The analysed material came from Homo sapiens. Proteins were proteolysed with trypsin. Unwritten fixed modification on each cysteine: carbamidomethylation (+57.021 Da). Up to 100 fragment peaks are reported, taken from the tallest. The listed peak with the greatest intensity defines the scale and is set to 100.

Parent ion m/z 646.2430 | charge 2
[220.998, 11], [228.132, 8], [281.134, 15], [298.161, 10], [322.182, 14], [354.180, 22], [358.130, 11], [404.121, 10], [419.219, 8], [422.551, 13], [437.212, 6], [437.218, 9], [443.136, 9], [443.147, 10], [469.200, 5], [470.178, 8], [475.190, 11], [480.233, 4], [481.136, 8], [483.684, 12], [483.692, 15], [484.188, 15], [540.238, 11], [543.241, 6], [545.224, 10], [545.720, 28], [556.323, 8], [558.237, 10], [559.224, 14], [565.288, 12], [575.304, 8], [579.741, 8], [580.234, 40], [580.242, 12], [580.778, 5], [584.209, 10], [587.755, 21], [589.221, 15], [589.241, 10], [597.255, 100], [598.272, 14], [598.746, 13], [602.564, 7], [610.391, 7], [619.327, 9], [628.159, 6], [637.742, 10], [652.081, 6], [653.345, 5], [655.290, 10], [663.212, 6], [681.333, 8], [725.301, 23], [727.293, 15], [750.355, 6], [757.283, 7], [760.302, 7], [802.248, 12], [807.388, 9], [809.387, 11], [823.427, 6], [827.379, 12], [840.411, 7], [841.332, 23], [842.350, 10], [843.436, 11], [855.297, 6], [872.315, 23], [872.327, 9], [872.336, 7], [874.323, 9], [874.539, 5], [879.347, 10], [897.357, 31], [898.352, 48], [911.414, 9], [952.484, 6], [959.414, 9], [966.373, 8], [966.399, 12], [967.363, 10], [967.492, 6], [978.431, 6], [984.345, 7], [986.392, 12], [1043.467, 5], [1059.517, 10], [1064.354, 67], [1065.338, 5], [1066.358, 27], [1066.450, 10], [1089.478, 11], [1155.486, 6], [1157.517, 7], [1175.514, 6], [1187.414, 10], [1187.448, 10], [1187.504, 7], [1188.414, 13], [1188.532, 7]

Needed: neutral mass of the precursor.
1290.471 Da, from (m/z − 1.00728) × 2.

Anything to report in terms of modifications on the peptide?
Yes, as follows: phosphorylation on S3.

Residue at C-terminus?
Residue: arginine (R).

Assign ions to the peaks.
y2 +FR 322.182
y3 +D 437.212
y5 +CQ 725.301
y7 +GD 897.357
y8 +S(ph) 1064.354
y9^2+ +L 589.221
b2 +NL 228.132
y7-H2O 879.347
y8-H3PO4 966.373
y8-H3PO4^2+ 483.692
y9-H3PO4^2+ 540.238
b4-H3PO4 354.180
b5-H3PO4 469.200
b7-H3PO4 757.283
b8-H3PO4 872.315
precursor-H3PO4^2+ 597.255
internal DCQ 404.121

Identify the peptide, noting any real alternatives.
NLS(ph)GDCQDFR, confident, 99%

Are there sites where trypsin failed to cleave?
Count: 0.

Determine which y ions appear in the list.
y2, y3, y5, y7, y8 and y9.

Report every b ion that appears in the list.
b2.

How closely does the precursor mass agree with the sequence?
The m/z should be 646.2423 in theory, so the error is +1.1 ppm.